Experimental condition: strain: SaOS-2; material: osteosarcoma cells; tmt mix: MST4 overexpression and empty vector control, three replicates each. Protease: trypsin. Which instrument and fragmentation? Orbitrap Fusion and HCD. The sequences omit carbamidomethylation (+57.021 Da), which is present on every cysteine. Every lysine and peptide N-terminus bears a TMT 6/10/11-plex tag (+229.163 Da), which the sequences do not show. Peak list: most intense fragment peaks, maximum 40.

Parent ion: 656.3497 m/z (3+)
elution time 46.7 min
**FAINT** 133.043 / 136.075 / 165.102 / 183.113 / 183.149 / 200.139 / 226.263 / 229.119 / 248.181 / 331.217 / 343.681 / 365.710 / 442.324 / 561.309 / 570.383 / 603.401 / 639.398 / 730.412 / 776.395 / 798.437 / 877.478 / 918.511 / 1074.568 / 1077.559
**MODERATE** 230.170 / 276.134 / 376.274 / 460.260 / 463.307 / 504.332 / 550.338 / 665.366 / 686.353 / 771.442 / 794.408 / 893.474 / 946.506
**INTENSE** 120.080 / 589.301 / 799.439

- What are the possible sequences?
  TEEPLFQVEDSSK
Chance of being right: 99%
Close rivals: n/a

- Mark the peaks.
  120.080 [imm(F)] | 799.439 [b_5] | 589.301 [b_3] | 794.408 [y_5] | 230.170 [intact tag] | 550.338 [y_3] | 376.274 [y_1] | 665.366 [y_4] | 946.506 [b_6] | 771.442 [a_5] | 686.353 [b_4] | 463.307 [y_2] | 276.134 [int(FQ)] | 893.474 [y_6] | 460.260 [b_2] | 1074.568 [b_7] | 918.511 [a_6] | 561.309 [a_3] | 776.395 [y_5-H2O] | 229.119 [int(VE)] | 331.217 [b_1]